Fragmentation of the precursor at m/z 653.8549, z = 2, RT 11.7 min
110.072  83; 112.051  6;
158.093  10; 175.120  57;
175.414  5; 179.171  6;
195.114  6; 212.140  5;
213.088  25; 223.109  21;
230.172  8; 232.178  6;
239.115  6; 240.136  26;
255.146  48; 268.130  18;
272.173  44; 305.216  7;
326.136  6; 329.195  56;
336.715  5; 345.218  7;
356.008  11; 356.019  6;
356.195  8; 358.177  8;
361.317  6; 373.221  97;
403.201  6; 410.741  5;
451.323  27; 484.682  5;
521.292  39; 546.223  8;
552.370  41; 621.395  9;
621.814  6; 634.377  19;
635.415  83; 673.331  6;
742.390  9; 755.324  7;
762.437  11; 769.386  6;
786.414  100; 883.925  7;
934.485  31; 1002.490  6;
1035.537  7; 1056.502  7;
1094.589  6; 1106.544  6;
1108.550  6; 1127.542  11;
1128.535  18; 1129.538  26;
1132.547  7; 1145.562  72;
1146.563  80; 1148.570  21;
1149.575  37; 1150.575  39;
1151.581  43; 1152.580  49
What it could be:
- (tmtpro)-TDLQGDTPR, 99%
PTMs: a TMTpro tag on the N-terminus
Chemical formula: C48[13C]7H92N14[15N]2O20
Theoretical neutral mass: 1305.6849 Da
Precursor mass error: +7.9 ppm
Matched intensity: 33%
Protein match: Diacylglycerol kinase zeta (Dgkz, Q80UP3)
Position in protein: 888-896
Species: Mus musculus
Observed mass: 1305.695 Da
Peak identities:
110.072  83 (unknown); 112.051  6 (unknown);
158.093  10 (y(1)-NH3+); 175.120  57 (y(1)+);
175.414  5 (unknown); 179.171  6 (unknown);
195.114  6 (unknown); 212.140  5 (unknown);
213.088  25 (unknown); 223.109  21 (unknown);
230.172  8 (unknown); 232.178  6 (unknown);
239.115  6 (unknown); 240.136  26 (unknown);
255.146  48 (y(2)-NH3+); 268.130  18 (unknown);
272.173  44 (y(2)+); 305.216  7 (cleaved tag);
326.136  6 (unknown); 329.195  56 (unknown);
336.715  5 (unknown); 345.218  7 (unknown);
356.008  11 (unknown); 356.019  6 (unknown);
356.195  8 (y(3)-NH3+); 358.177  8 (unknown);
361.317  6 (unknown); 373.221  97 (y(3)+);
403.201  6 (unknown); 410.741  5 (unknown);
451.323  27 (unknown); 484.682  5 (unknown);
521.292  39 (b(2)+); 546.223  8 (unknown);
552.370  41 (unknown); 621.395  9 (unknown);
621.814  6 (unknown); 634.377  19 (b(3)+);
635.415  83 (unknown); 673.331  6 (y(6)+);
742.390  9 (unknown); 755.324  7 (unknown);
762.437  11 (b(4)+); 769.386  6 (y(7)-NH3+);
786.414  100 (y(7)+); 883.925  7 (unknown);
934.485  31 (b(6)+); 1002.490  6 (unknown);
1035.537  7 (b(7)+); 1056.502  7 (unknown);
1094.589  6 (unknown); 1106.544  6 (unknown);
1108.550  6 (unknown); 1127.542  11 (unknown);
1128.535  18 (unknown); 1129.538  26 (unknown);
1132.547  7 (unknown); 1145.562  72 (unknown);
1146.563  80 (unknown); 1148.570  21 (unknown);
1149.575  37 (unknown); 1150.575  39 (unknown);
1151.581  43 (unknown); 1152.580  49 (unknown)

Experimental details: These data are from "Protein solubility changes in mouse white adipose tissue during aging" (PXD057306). The sample is from Mus musculus. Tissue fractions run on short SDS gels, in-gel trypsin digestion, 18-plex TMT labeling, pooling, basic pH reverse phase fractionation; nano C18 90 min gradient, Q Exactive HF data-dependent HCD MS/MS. The sample: run type: fraction series; material: white adipose tissue; fraction: basic pH reverse phase fraction 12. Enzymatic digestion was performed using trypsin. Setup: Q Exactive HF, HCD.